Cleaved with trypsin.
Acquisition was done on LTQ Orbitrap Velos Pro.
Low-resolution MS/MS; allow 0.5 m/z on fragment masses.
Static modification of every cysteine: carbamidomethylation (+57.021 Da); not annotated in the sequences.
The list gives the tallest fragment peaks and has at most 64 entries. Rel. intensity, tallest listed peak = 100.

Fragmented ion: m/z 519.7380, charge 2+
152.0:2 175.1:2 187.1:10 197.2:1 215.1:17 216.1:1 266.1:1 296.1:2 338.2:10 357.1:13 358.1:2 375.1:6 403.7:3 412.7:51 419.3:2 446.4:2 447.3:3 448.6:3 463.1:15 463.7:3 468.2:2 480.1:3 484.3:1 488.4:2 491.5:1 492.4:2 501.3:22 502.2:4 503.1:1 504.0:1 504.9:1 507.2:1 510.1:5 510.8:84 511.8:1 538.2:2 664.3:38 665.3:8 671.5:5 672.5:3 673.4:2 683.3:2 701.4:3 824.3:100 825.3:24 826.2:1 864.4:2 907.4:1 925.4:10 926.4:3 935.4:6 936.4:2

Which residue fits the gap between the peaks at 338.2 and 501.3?
Observed 163.1, residue mass 163.1, matched to tyrosine (Y).

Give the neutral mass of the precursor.
Subtract 1.00728 from the m/z and multiply the result by 2: 1037.461 Da.

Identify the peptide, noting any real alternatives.
LTCYYYR (confidence 0.99)

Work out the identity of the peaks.
m/z 175.1: y1
m/z 187.1: a2
m/z 215.1: b2
m/z 338.2: y2
m/z 357.1: b3-H2O
m/z 358.1: b3-H2O iso1
m/z 375.1: b3
m/z 412.7: y5++
m/z 463.1: y6++
m/z 501.3: y3
m/z 502.2: y3 iso1
m/z 510.8: precursor-H2O++
m/z 538.2: b4
m/z 664.3: y4
m/z 665.3: y4 iso1
m/z 701.4: b5
m/z 824.3: y5
m/z 825.3: y5 iso1
m/z 864.4: b6
m/z 925.4: y6
m/z 926.4: y6 iso1